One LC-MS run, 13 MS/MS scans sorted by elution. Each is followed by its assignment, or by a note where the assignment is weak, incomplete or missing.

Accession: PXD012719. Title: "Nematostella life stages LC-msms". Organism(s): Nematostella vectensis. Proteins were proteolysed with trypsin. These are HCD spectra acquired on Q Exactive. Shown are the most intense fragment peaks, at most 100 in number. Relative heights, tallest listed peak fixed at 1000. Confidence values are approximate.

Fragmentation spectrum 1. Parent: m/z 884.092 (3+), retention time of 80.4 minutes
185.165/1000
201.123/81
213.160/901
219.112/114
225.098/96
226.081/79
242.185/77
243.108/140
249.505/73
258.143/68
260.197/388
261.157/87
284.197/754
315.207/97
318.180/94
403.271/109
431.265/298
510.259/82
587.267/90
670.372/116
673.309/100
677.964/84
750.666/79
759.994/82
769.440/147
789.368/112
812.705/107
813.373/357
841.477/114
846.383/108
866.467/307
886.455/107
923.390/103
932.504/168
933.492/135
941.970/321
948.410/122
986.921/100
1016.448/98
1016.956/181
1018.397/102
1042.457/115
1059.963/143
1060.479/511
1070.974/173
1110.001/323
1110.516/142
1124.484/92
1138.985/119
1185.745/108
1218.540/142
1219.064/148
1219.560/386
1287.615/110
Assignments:
185.165: a2
213.160: b2
219.112: AF internal
225.098: SH internal
242.185: y2-H2O
260.197: y2
284.197: b3
318.180: VAF internal
403.271: a4
431.265: b4
670.372: y5
769.440: y6
812.705: y21+++
932.504: y7
1016.448: y17++
1016.956: y17++ isotope
1059.963: y18++
Proposed sequence: LVAFVSHMGTSTMC[+57.0215]GHYVC[+57.0215]HILK at M+2
Confidence in the match: strong
Close rivals: -
Monoisotopic mass: 2647.2532 Da
Protein: Ubiquitin carboxyl-terminal hydrolase (NEMVEDRAFT_v1g78936, A7REZ3)
Observed mass: 2649.254 Da (M+2 peak)

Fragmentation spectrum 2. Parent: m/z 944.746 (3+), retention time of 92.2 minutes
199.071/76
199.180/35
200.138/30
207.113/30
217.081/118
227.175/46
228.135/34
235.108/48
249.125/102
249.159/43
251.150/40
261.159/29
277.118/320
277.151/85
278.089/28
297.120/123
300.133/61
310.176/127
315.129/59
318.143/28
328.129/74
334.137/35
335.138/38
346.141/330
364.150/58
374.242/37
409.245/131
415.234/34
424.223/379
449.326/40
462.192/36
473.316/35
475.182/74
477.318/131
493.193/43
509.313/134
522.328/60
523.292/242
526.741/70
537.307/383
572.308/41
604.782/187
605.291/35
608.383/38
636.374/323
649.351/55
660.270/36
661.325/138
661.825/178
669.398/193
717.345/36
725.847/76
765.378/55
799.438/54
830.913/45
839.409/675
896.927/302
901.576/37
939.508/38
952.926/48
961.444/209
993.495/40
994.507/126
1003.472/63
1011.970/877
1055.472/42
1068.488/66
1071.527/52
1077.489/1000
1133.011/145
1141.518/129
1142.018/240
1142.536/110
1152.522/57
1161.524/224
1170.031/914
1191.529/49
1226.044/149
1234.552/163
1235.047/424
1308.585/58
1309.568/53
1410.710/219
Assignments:
199.071: b2-H2O
200.138: NI-CO internal
207.113: SF-CO internal
217.081: b2
228.135: NI internal
235.108: SF internal
249.125: FE-CO internal
277.118: FE internal
297.120: EGQ-H2O internal
315.129: EGQ internal
334.137: FEG internal
346.141: b3-H2O
364.150: b3
475.182: b4-H2O
493.193: b4
526.741: y8++
604.782: y10++
649.351: y5
661.325: y11++
661.825: y11++ isotope
725.847: y12++
839.409: y14++
896.927: y15++
952.926: y16-NH3++
961.444: y16++
1011.970: y17++
1068.488: y18-H2O++
1077.489: y18++
1133.011: y19-NH3++
1141.518: y19++
1142.018: y19++ isotope
1161.524: y20-NH3++
1170.031: y20++
1191.529: y10-NH3
1226.044: y21-NH3++
1234.552: y21++
1235.047: y21++ isotope
Proposed sequence: ESFEGQMTEDNIELGVC[+57.0215]NENGFRR at M+1
Confidence in the match: strong
Close rivals: -
Monoisotopic mass: 2830.2287 Da
Protein: Proteasome subunit alpha type (NEMVEDRAFT_v1g165493, A7S263)
Observed mass: 2831.216 Da (M+1 peak)

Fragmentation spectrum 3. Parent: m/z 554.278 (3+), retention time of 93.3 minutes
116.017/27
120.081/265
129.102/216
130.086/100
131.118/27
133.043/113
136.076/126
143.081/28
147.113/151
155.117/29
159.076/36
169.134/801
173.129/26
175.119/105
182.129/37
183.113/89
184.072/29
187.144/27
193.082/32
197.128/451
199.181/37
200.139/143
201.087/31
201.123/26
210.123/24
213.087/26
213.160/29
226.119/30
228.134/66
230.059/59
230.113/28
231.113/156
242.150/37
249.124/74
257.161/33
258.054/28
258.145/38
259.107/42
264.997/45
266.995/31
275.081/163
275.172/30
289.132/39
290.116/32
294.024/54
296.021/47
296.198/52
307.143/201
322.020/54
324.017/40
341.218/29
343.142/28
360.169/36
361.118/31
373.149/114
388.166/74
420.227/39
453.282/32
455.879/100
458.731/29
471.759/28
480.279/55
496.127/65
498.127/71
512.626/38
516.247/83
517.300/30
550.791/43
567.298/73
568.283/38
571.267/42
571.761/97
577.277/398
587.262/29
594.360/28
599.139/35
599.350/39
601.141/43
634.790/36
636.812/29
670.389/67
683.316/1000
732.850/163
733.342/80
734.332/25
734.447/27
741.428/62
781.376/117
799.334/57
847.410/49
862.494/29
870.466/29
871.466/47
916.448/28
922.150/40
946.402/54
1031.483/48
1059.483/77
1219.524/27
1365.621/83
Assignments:
120.081: immonium F
129.102: y1-H2O
130.086: y1-NH3
133.043: immonium C(cam)
147.113: y1
169.134: a2
197.128: b2
213.087: PD internal
289.132: y2-H2O
290.116: y2-NH3
296.198: b3
307.143: y2
420.227: y3
455.879: y10+++
567.298: y4
577.277: y8++
634.790: y9++
683.316: y10++
732.850: y11++
781.376: y12++
799.334: PDERWD internal
1365.621: y10
Proposed sequence: VPVPDERWDFLC[+57.0215]K
Confidence in the match: very strong
Close rivals: -
Monoisotopic mass: 1659.8079 Da
Protein: Obg-like ATPase 1 (NEMVEDRAFT_v1g164749, A7S018)
Observed mass: 1659.812 Da
Peptide ends: one end was not made by the enzyme

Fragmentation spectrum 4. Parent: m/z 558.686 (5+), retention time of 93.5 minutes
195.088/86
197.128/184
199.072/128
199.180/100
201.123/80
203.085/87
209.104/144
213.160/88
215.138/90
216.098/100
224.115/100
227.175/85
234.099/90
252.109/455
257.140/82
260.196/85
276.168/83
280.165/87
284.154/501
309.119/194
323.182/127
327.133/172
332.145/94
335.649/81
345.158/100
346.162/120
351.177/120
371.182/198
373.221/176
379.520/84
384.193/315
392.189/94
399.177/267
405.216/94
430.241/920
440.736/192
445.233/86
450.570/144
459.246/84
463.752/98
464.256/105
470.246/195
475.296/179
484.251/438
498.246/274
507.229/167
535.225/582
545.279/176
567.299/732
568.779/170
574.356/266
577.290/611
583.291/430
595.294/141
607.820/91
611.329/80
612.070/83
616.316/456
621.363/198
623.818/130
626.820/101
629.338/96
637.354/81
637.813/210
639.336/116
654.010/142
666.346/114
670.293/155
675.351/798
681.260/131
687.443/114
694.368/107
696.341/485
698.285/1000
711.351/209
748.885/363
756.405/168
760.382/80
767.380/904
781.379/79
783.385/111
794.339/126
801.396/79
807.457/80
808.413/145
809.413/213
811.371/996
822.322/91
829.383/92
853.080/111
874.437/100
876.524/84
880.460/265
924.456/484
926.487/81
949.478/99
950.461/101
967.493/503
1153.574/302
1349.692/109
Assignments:
195.088: GH internal
197.128: PV internal
199.072: b2-H2O
199.180: LL-CO internal
201.123: SI internal
209.104: AH internal
213.160: LV internal
216.098: SQ internal
227.175: LL internal
252.109: GGH internal
276.168: y2
284.154: y5++
327.133: b3-H2O
351.177: VGGH internal
373.221: y3
384.193: y7++
399.177: GGHF internal
430.241: y4
440.736: y8++
450.570: y12+++
484.251: y9++
535.225: b5-H2O
545.279: y14+++
567.299: y5
568.779: y10-NH3++
577.290: y10++
583.291: y16+++
616.316: y17+++
626.820: y11++
637.813: b12-H2O++
654.010: y18+++
666.346: y12-H2O++
675.351: y12++
696.341: y6
698.285: b6-H2O
711.351: b13-H2O++
748.885: y13++
767.380: y7
808.413: y14-H2O++
809.413: b15-H2O++
811.371: b7-H2O
829.383: b7
874.437: y16++
880.460: y8
924.456: b8-H2O
949.478: y9-H2O
950.461: y9-NH3
967.493: y9
1153.574: y10
1349.692: y12
Proposed sequence: ESQAHYLLVGGHFPVWSIAEHGPTR at M+1
Confidence in the match: very strong
Close rivals: -
Monoisotopic mass: 2787.3881 Da
Protein: Tartrate-resistant acid phosphatase type 5 (NEMVEDRAFT_v1g235218, A7SBE6)
Observed mass: 2788.394 Da (M+1 peak)

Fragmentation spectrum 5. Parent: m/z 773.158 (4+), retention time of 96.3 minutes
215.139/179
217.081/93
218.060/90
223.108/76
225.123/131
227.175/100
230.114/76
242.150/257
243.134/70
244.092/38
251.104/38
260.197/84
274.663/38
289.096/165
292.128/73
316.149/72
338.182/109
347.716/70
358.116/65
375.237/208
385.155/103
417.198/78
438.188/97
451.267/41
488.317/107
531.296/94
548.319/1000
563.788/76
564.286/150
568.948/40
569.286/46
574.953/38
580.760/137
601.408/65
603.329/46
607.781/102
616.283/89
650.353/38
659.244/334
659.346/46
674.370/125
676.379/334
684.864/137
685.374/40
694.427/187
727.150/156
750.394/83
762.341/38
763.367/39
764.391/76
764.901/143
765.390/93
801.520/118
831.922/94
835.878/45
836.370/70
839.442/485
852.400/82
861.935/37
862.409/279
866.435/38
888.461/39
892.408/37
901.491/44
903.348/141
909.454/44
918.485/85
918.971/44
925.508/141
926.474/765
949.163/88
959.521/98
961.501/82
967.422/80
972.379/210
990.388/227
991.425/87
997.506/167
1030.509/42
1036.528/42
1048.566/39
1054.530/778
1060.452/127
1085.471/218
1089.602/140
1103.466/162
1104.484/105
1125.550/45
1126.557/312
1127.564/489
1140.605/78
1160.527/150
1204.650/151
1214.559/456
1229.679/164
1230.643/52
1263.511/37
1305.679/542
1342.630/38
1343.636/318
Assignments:
215.139: a2
225.123: b2-H2O
243.134: b2
260.197: y2
347.716: y6++
574.953: b14+++
650.353: b16+++
694.427: y6
861.935: b14++
909.454: b15-H2O++
918.485: b15++
925.508: y9
1036.528: y10-NH3
1140.605: y11
Proposed sequence: ELGKDFSLKEFHYQLLSQGSSPLSHLK at M+1
Confidence in the match: very weak
Close rivals: -
Observed mass: 3088.603 Da (M+1 peak)

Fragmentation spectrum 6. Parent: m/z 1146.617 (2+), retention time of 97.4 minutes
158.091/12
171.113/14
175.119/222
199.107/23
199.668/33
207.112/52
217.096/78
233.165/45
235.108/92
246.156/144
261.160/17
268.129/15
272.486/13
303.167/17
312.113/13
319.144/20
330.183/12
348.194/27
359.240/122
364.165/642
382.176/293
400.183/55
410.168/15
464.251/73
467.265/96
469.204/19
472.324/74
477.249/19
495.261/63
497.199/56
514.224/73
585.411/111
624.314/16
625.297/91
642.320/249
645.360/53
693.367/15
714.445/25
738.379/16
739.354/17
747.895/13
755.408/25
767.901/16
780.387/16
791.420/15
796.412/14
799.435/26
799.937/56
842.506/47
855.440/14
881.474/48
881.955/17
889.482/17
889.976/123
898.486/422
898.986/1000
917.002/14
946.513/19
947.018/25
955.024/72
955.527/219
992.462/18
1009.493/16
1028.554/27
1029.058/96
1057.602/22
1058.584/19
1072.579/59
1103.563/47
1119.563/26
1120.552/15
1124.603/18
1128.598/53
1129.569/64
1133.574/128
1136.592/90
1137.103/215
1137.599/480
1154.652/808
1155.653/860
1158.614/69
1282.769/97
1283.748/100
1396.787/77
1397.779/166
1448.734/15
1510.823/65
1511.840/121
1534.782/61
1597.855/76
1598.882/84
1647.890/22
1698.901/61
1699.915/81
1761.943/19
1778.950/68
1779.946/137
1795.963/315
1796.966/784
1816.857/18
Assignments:
158.091: y1-NH3
171.113: PT-CO internal
175.119: y1
199.107: PT internal
207.112: a2
217.096: b2-H2O
233.165: FL-CO internal
235.108: b2
246.156: y2
261.160: FL internal
330.183: SFL-H2O internal
348.194: SFL internal
359.240: y3
364.165: b3-H2O
382.176: b3
400.183: PTSN internal
467.265: a4
472.324: y4
477.249: b4-H2O
495.261: b4
514.224: PTSNN internal
585.411: y5
642.320: PTSNNK internal
693.367: b6
714.445: y6
780.387: b7
799.435: y14++
799.937: y14++ isotope
842.506: y7
889.482: y16-H2O++
889.976: y16-NH3++
898.486: y16++
898.986: y16++ isotope
946.513: y17-NH3++
947.018: y17-NH3++ isotope
955.024: y17++
955.527: y17++ isotope
1028.554: y18++
1029.058: y18++ isotope
1057.602: y9
1119.563: b10-NH3
1136.592: b10
1137.103: p-NH3++
1137.599: p-NH3++ isotope
1154.652: y10
1155.653: y10 isotope
1282.769: y11
1396.787: y12
1397.779: y12 isotope
1448.734: b13
1510.823: y13
1597.855: y14
1698.901: y15
1699.915: y15 isotope
1778.950: y16-NH3
1779.946: y16-NH3 isotope
1795.963: y16
1796.966: y16 isotope
Proposed sequence: FSFLPTSNNKPSQQELLLAR at M+2
Confidence in the match: very strong
Close rivals: -
Monoisotopic mass: 2289.2117 Da
Protein: 26S proteasome non-ATPase regulatory subunit 8 (NEMVEDRAFT_v1g190193, A7SIL7)
Observed mass: 2291.219 Da (M+2 peak)

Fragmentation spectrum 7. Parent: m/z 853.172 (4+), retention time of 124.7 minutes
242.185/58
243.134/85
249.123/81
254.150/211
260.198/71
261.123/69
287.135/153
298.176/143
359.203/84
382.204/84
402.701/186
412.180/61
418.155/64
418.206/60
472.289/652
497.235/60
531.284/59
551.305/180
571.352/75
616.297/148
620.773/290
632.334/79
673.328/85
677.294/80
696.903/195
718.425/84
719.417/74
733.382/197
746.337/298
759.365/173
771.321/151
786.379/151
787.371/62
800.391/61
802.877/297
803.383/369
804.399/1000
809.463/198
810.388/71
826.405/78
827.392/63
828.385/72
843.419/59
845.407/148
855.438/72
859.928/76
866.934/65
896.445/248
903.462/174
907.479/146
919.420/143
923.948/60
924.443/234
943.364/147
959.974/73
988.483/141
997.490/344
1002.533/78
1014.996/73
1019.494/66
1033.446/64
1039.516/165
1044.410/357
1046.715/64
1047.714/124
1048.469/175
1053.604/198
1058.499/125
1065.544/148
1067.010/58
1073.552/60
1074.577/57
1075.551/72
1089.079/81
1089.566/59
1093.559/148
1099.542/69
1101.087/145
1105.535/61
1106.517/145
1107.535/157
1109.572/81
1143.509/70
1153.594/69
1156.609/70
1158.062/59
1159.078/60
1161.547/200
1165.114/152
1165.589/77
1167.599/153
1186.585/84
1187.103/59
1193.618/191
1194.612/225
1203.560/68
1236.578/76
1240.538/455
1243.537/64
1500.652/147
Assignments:
254.150: VPG internal
287.135: QTG internal
402.701: y8++
551.305: b5
616.297: b11++
746.337: b13++
787.371: y8-NH3
802.877: b14++
803.383: b14++ isotope
804.399: y8
903.462: y9
923.948: b16++
924.443: b16++ isotope
997.490: b9
1002.533: y10
1014.996: y19-NH3++
1058.499: b19-NH3++
1067.010: b19++
1107.535: y30+++
1143.509: b10-NH3
1203.560: b21++
Proposed sequence: SRGLHPDSFYAMELLEQTGLC[+57.0215]VVPGNGFGQK at M+2
Confidence in the match: strong
Close rivals: -
Monoisotopic mass: 3406.6438 Da
Protein: alanine transaminase (NEMVEDRAFT_v1g236165, A7T0S1)
Observed mass: 3408.659 Da (M+2 peak)

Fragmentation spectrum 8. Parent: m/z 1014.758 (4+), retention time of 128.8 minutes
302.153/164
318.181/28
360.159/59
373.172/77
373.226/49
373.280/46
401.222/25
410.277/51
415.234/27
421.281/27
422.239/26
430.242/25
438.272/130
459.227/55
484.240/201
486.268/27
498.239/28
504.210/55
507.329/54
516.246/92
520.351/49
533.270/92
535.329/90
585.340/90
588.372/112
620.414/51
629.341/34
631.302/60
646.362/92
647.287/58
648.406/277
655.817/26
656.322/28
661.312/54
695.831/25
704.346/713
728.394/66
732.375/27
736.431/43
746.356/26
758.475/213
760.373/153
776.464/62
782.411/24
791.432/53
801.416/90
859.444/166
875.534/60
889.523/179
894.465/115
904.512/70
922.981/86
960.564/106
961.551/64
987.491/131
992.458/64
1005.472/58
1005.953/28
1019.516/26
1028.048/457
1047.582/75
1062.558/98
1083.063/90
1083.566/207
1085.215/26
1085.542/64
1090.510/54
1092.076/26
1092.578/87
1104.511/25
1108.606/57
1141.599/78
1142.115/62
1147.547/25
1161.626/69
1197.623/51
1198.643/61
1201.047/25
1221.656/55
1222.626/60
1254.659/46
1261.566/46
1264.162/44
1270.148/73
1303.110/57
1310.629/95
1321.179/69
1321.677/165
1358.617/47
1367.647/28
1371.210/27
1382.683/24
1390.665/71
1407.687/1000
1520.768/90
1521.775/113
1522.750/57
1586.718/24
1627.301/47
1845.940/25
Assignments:
302.153: MGL internal
318.181: b3
373.280: y3
415.234: b4
421.281: PPIL internal
484.240: PAVTD internal
486.268: b5
520.351: PPILV internal
585.340: b6
588.372: y5
648.406: PPILVQ internal
758.475: y7
801.416: b8
889.523: y8
960.564: y9
1047.582: y10
1108.606: b11
1161.626: y11
1303.110: y23++
1321.677: y12
1358.617: y24-NH3++
1407.687: y25-H2O++
1520.768: y27-H2O++
Proposed sequence: VAFPAVTDPPILVQSTQNDKFGDYQC[+57.0215]NSAMGLSQILK at M+3
Confidence in the match: weak
Close rivals: VAFPAVTDPPILVQ[+0.9840]STQNDKFGDYQC[+57.0215]NSAMGLSQILK at M+2 - very weak; VAFPAVTDPPILVQSTQN[+0.9840]DKFGDYQC[+57.0215]NSAMGLSQILK at M+2 - very weak
Observed mass: 4055.003 Da (M+3 peak)

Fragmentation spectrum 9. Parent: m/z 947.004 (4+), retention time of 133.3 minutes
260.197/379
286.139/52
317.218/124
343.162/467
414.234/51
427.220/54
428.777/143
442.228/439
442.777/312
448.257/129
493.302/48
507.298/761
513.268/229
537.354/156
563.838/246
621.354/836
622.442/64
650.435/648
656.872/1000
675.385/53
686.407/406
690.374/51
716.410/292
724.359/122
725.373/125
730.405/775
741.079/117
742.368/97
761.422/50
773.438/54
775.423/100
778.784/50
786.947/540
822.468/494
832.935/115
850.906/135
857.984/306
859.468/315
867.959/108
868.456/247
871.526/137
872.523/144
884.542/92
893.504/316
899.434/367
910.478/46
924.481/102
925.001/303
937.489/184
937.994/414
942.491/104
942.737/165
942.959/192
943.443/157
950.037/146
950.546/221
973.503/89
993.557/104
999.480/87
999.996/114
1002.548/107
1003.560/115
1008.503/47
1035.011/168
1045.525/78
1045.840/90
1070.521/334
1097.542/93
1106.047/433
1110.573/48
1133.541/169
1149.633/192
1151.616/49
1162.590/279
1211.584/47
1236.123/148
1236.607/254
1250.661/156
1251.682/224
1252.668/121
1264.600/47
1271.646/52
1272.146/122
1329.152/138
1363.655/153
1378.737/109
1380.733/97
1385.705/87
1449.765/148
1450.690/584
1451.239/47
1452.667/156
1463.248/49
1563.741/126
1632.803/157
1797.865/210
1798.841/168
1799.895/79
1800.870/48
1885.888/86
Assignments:
260.197: y2
317.218: y3
442.777: b8++
448.257: y4
507.298: b9++
537.354: b5
563.838: b10++
621.354: b11++
622.442: a6
650.435: b6
656.872: b12++
675.385: y6
730.405: b13++
786.947: b14++
822.468: b15++
850.906: y15++
857.984: b16++
859.468: y8
884.542: b8
893.504: b17++
899.434: y16++
937.489: b26+++
942.959: y17++
950.037: b18++
950.546: b18++ isotope
973.503: y9
993.557: b19++
999.480: y18++
1035.011: y19++
1070.521: y20++
1097.542: y21-NH3++
1106.047: y21++
1133.541: y10
1162.590: y22++
1236.123: y23++
1271.646: y24++
1272.146: y24++ isotope
1329.152: y25++
1385.705: y26++
1563.741: y14
1797.865: y16
Proposed sequence: GRPIILPHELDAFLAAALSPHISTEC[+57.0215]NPSNLMGLK at M+2
Confidence in the match: very strong
Close rivals: -
Monoisotopic mass: 3781.9648 Da
Protein: Constitutive coactivator of PPAR-gamma-like protein 1 homolog (NEMVEDRAFT_v1g240506, A7RT77)
Observed mass: 3783.987 Da (M+2 peak)

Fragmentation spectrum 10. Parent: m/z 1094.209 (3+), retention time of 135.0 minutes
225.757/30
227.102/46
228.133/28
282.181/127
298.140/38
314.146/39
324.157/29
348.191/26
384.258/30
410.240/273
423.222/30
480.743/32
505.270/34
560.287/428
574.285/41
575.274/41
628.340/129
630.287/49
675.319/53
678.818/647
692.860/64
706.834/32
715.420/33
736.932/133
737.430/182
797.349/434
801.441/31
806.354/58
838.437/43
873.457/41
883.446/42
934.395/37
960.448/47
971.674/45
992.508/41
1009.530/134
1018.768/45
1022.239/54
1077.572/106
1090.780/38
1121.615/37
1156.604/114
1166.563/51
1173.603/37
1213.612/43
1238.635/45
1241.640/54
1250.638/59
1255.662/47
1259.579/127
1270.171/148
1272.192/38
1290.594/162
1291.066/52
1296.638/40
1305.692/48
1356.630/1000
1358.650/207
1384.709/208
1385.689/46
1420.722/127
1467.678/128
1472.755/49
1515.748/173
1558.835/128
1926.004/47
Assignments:
227.102: PE internal
228.133: NL internal
282.181: PAL internal
324.157: PPE internal
384.258: b3
410.240: PALQ internal
423.222: PPEV internal
505.270: b9++
560.287: y5
628.340: b11++
630.287: y11++
675.319: y6
678.818: y12++
692.860: b12++
806.354: y7
883.446: y16++
992.508: b9-NH3
1009.530: b9
1156.604: b10
1238.635: b11-NH3
1255.662: b11
1259.579: y11
1356.630: y12
1384.709: b12
1467.678: y13-NH3
1515.748: b13
Proposed sequence: [+43.0058]-KLVGDPNLEFVEMPALQPPEVQMDPNMAK
Confidence in the match: very weak
Close rivals: -
Observed mass: 3279.605 Da

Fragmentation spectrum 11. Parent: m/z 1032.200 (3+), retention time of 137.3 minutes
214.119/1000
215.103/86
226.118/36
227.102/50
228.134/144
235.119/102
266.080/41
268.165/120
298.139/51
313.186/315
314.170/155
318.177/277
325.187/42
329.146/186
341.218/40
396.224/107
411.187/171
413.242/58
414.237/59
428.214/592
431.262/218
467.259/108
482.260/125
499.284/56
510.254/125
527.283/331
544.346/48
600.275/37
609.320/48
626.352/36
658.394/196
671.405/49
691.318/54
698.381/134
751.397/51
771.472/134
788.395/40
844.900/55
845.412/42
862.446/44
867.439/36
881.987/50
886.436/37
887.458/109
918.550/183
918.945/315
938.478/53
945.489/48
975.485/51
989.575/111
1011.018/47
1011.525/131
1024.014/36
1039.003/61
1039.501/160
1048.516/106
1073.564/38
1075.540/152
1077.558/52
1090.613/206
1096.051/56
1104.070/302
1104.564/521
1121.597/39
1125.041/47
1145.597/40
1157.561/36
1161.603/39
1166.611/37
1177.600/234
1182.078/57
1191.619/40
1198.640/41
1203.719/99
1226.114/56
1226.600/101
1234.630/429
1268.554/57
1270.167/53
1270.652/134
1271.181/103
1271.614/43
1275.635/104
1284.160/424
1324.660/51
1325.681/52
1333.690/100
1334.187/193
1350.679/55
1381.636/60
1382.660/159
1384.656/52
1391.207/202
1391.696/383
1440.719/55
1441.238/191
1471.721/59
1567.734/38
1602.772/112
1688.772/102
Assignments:
214.119: b2
215.103: VD internal
228.134: IN internal
313.186: b3
314.170: VDV internal
318.177: y3
329.146: NVD internal
341.218: INI internal
411.187: b4-NH3
413.242: VDVV internal
414.237: y4-NH3
428.214: b4
431.262: y4
499.284: a5
510.254: b5-NH3
527.283: b5
544.346: y5
609.320: b6-NH3
626.352: b6
658.394: y6
771.472: y7
881.987: y16++
887.458: b8
918.550: y8
989.575: y9
1011.018: y18++
1011.525: y18++ isotope
1075.540: y19++
1090.613: y10
1104.070: y20++
1104.564: y20++ isotope
1177.600: y21++
1203.719: y11
1226.114: y22-NH3++
1234.630: y22++
1275.635: b23++
1284.160: y23++
1324.660: y24-H2O++
1333.690: y24++
1334.187: y24++ isotope
1382.660: y25-NH3++
1391.207: y25++
1440.719: y26++
Proposed sequence: VNVDVVNFGEEESNTEKLTAFINILNGK at M+1
Confidence in the match: very strong
Close rivals: -
Monoisotopic mass: 3092.5666 Da
Protein: 26S proteasome non-ATPase regulatory subunit 4 (NEMVEDRAFT_v1g236108, A7SYY2)
Observed mass: 3093.578 Da (M+1 peak)

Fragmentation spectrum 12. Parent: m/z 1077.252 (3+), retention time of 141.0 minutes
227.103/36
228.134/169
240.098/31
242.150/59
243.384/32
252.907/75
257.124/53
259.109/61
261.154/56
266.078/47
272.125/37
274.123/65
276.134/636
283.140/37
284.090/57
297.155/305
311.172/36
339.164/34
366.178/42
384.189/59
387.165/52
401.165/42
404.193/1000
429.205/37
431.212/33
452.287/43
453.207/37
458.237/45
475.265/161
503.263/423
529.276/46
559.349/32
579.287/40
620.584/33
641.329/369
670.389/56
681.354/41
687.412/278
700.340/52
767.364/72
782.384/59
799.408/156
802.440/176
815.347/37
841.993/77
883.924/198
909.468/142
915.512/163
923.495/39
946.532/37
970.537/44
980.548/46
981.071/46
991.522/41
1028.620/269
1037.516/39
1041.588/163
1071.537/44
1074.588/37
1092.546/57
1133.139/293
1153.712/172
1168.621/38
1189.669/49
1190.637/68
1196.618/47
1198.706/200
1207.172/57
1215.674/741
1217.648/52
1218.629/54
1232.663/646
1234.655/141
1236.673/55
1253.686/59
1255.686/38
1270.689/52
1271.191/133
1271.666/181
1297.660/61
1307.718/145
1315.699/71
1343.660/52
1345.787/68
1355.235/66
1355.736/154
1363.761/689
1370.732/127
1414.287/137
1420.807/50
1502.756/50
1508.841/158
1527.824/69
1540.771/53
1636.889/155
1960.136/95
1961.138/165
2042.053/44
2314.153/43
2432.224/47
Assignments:
228.134: QV internal
242.150: LQ internal
257.124: QQ internal
259.109: b2-NH3
261.154: y2
276.134: b2
283.140: QPG internal
297.155: PAQ internal
384.189: PGQT internal
387.165: b3-NH3
404.193: b3
429.205: DQGK internal
452.287: PLLQ internal
475.265: a4
503.263: b4
559.349: y5
579.287: PAQPGQ internal
670.389: y6-NH3
687.412: y6
782.384: b7-NH3
799.408: b7
802.440: y7
915.512: y8
980.548: y17++
1028.620: y9
1074.588: y19++
1198.706: y11
1207.172: y22-NH3++
1215.674: y22++
1270.689: y23-H2O++
1271.191: y23-NH3++
1345.787: y12
1355.235: y25-NH3++
1355.736: y25-NH3++ isotope
1363.761: y25++
1508.841: y13
1636.889: y14
1960.136: y17
1961.138: y17 isotope
Proposed sequence: FQQVPAQPGQTSPLLQYFGILLDQGKLNK at M+1
Confidence in the match: very strong
Close rivals: -
Monoisotopic mass: 3227.7343 Da
Protein: Clathrin heavy chain (NEMVEDRAFT_v1g163153, A7RVC0)
Observed mass: 3228.734 Da (M+1 peak)

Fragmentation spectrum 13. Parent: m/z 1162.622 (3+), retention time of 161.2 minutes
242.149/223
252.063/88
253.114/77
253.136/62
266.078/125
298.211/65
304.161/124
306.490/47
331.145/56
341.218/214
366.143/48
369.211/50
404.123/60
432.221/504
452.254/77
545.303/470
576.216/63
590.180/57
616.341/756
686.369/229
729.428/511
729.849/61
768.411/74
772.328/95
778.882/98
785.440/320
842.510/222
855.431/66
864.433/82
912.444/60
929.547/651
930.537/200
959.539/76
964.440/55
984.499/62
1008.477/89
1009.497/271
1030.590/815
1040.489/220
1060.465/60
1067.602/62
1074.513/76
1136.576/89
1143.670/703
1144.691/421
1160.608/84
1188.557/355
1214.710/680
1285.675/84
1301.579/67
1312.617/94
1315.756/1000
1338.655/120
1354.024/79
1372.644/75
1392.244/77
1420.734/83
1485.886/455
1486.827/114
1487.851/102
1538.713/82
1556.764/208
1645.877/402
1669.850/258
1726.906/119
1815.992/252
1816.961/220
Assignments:
242.149: LQ internal
298.211: LAL internal
304.161: y2
331.145: GLC[+57.0215] internal
369.211: PSLA internal
404.123: C[+57.0215]EN internal
432.221: y3
545.303: y4
616.341: y5
686.369: b6
729.428: y6
768.411: b7-NH3
778.882: b14++
785.440: b7
842.510: y7
855.431: b16-NH3++
929.547: y8
1030.590: y9
1074.513: b9
1143.670: y10
1188.557: b10
1214.710: y11
1315.756: y12
1372.644: b12
1556.764: b14
1645.877: y15
1669.850: b15
1815.992: y17
Proposed sequence: KVESEIVC[+57.0215]ENPSLALGLC[+57.0215]GLTALTSLIALQER at M+1
Confidence in the match: very strong
Close rivals: -
Monoisotopic mass: 3483.8317 Da
Protein: 15-oxoprostaglandin 13-reductase (NEMVEDRAFT_v1g165928, A7S3A7)
Observed mass: 3484.844 Da (M+1 peak)